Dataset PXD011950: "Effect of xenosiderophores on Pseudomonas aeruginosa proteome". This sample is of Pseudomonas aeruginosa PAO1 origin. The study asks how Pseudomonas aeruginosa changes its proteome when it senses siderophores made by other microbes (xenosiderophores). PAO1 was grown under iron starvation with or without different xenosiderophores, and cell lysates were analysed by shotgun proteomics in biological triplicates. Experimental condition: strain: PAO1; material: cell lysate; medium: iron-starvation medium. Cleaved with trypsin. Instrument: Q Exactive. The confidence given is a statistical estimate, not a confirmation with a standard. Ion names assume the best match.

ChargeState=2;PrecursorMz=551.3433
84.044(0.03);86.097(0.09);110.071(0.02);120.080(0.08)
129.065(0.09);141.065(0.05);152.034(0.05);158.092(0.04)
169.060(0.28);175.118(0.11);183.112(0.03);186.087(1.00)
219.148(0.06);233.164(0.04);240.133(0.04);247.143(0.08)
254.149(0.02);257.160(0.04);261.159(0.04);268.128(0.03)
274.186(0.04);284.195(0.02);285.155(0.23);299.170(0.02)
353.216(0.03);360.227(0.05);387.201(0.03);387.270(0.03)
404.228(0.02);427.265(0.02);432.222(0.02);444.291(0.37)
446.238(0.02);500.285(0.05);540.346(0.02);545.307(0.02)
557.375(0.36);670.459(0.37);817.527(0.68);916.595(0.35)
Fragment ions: y1 at 175.12 | y2 at 274.19 | y3 at 387.27 | y4 at 444.29 | y5 at 557.38 | y6 at 670.46 | y7 at 817.53 | y8 at 916.60 | b2 at 186.09 | b3 at 285.16 | b4 at 432.22 | b5 at 545.31 | y4-NH3 at 427.27 | y5-NH3 at 540.35 | b2-NH3 at 169.06 | b3-NH3 at 268.13 | a2 at 158.09 | a3 at 257.16 | a4 at 404.23 | internal VF-CO at 219.15 | internal FL-CO at 233.16 | internal VF at 247.14 | internal FL at 261.16 | internal LLG at 284.20 | internal VFL at 360.23 | immonium Q-NH3 at 84.04 | immonium L/I at 86.10 | immonium F at 120.08
Rank 1: GQVFLLGLVR - confident
Calculated mass: 1100.6706 Da; Matched intensity: 91%; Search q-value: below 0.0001